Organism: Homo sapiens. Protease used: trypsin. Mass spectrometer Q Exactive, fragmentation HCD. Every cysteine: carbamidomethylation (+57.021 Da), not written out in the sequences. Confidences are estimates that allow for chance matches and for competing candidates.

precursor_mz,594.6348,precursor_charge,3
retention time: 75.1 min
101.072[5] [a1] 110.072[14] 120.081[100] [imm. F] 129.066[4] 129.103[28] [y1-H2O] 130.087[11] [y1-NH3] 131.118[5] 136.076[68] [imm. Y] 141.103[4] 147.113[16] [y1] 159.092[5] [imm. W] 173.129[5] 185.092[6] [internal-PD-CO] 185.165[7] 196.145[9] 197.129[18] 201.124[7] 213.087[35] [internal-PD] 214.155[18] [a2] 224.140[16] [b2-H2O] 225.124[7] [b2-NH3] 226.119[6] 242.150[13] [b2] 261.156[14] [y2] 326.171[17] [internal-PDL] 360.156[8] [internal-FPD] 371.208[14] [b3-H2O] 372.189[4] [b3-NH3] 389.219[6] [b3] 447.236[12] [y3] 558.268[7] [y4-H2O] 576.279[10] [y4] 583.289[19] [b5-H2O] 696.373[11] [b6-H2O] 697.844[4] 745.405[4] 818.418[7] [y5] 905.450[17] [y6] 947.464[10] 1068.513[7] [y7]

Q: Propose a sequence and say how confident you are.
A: QLFPDLYSK[GG]EWNK, probability 0.99

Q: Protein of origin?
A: 5' exonuclease Apollo (DCLRE1B, Q9H816), residues 399 to 411.